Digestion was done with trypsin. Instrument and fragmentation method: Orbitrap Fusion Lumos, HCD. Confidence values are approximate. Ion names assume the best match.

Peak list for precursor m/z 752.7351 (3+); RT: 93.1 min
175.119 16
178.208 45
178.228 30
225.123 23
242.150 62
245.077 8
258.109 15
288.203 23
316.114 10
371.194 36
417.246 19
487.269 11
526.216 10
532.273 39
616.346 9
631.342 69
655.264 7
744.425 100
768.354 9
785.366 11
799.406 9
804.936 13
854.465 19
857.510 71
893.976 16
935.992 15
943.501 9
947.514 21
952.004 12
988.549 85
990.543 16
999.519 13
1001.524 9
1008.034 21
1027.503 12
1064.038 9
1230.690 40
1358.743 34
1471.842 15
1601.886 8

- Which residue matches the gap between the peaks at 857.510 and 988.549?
  The match is methionine (M): gap 131.039, residue mass 131.040.

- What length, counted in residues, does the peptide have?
  18 residues in total.

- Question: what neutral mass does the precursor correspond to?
  Applying (m/z − 1.00728) × 3 yields 2255.183 Da.

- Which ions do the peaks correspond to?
  y_1 +R 175.119, y_2 +L 288.203, y_3 +E 417.246, y_4 +D 532.273, y_5 +V 631.342, y_6 +L 744.425, y_7 +L 857.510, y_8 +M 988.549, y_9 +K(+114.04) 1230.690, y_10 +Q 1358.743, y_11 +L 1471.842, y_14++ +ADE 893.976, y_15++ +V 943.501, y_16++ +E 1008.034, b_2 +IQ 242.150, b_3 +E 371.194, b_7 785.366, y_16-NH3++ 999.519, b_2-NH3 225.123, internal-DE 245.077, internal-QE 258.109, internal-ADE 316.114, internal-K(+114.04)ML 487.269

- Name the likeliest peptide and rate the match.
    IQEVADELQK(+114.04)MLLVDELR (prob. 0.99)

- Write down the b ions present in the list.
  b2, b3 and b7.

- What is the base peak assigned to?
  The ion y_6 accounts for m/z 744.425: the last 6 residues (LVDELR), charge 1+.

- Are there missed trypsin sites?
  None.

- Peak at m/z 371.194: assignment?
  m/z 371.194 is labelled b_3, which refers to the first 3 residues (IQE), charge 1+.